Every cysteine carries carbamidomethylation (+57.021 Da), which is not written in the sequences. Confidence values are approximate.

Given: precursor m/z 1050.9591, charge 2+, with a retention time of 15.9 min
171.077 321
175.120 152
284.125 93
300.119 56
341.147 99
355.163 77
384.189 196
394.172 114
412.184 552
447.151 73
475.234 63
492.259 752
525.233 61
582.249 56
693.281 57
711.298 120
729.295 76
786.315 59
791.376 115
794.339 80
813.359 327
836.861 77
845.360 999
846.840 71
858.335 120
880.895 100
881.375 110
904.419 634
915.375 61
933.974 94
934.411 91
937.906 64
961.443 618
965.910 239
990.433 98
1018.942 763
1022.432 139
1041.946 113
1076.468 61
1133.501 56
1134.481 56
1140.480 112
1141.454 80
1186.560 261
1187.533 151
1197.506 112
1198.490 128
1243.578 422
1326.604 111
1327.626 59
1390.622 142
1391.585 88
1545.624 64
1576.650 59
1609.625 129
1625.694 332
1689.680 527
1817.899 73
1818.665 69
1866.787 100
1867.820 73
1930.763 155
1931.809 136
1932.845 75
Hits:
* GP[Oxidation]P[Oxidation]GAP[Oxidation]GEM[Oxidation]GPQGP[Oxidation]P[Oxidation]GEP[Oxidation]GFR [75%]
* something unlisted [25%]
Neutral mass: 2099.904 Da
Annotated peaks:
- 171.077: b(2)+
- 175.120: y(1)+
- 284.125: b(3)+
- 300.119: internal P[Oxidation]GE
- 341.147: b(4)+
- 355.163: internal P[Oxidation]P[Oxidation]GA
- 384.189: a(5)+
- 394.172: b(5)-H2O+
- 412.184: b(5)+
- 475.234: y(4)-NH3+
- 492.259: y(4)+
- 525.233: b(6)+
- 582.249: b(7)+
- 693.281: b(8)-H2O+
- 711.298: b(8)+
- 791.376: y(7)+
- 794.339: b(9)-CH4SO+
- 836.861: y(16)-NH3++
- 845.360: y(16)++
- 858.335: b(9)+
- 880.895: y(17)++
- 904.419: y(8)+
- 961.443: y(9)+
- 965.910: y(19)++
- 1022.432: y(20)++
- 1041.946: precursor-H2O++
- 1076.468: b(12)-CH4SO+
- 1140.480: b(12)+
- 1186.560: y(11)+
- 1197.506: b(13)+
- 1243.578: y(12)+
- 1326.604: y(13)-CH4SO+
- 1390.622: y(13)+
- 1576.650: y(15)+
- 1609.625: b(17)+

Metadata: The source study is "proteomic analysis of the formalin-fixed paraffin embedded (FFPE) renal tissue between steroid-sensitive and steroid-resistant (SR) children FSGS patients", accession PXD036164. The sample originates from Homo sapiens. Sample conditions: material: kidney biopsy, formalin-fixed paraffin-embedded; clinical group: focal segmental glomerulosclerosis (children). Cleaved with trypsin. Acquisition details: instrument Q Exactive HF, fragmentation HCD.